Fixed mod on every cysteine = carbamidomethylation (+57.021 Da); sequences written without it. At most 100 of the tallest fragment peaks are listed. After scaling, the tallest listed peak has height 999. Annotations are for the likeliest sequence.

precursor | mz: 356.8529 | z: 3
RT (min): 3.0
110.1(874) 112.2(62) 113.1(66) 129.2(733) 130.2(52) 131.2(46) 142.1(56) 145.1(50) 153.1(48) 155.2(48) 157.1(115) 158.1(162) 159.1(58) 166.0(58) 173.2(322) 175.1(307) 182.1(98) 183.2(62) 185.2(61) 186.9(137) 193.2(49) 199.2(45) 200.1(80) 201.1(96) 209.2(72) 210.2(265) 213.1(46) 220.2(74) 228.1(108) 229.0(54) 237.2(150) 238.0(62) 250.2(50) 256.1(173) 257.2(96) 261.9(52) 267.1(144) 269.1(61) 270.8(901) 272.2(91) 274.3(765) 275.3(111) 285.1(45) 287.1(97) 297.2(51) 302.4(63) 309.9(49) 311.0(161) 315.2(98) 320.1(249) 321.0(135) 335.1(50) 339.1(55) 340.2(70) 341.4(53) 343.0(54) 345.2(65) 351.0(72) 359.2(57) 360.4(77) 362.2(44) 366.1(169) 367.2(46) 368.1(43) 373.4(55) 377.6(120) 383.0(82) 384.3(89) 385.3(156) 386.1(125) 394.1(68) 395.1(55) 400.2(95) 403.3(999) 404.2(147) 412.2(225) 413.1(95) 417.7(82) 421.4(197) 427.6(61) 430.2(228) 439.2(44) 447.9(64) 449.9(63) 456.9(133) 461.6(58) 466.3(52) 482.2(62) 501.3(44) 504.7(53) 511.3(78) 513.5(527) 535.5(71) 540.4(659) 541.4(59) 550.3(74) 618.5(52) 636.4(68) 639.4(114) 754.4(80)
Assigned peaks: 175.1: y1, 274.3: y2, 403.3: y3, 540.4: y4, 270.8: y4++, 639.4: y5, 320.1: y5++, 754.4: y6, 377.6: y6++, 421.4: y7++, 456.9: y8++, 157.1: b1, 228.1: b2, 315.2: b3, 430.2: b4, 385.3: y3-H2O, 210.2: b2-H2O, 297.2: b3-H2O, 129.2: a1, 200.1: a2, 158.1: y1-NH3 or b3++, 256.1: b5-H2O++ or y2-H2O, 412.2: b4-H2O or y7-H2O++, 110.1: immonium H, 404.2: y3 iso1, 541.4: y4 iso1
Peptide: [Formyl]-KASDVHEVR (80%) / K[Formyl]ASDVHEVR (5%)
Positional isomers that this scan does not fully resolve.
Source protein: Pyruvate kinase PKM (PKM, P14618) | Protein positions: 247-255 | Measured neutral mass: 1067.537 Da

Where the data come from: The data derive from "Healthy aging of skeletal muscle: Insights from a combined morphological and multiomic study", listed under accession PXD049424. The sample under study is from Homo sapiens. Sample conditions: material: skeletal muscle biopsy; clinical group: healthy (no neuromuscular disorder); extract: whole tissue protein lysate, tryptic digest. Protease used: trypsin. Spectra were recorded on Orbitrap Fusion Lumos using HCD fragmentation. MS2 resolution: low (0.5 m/z tolerance).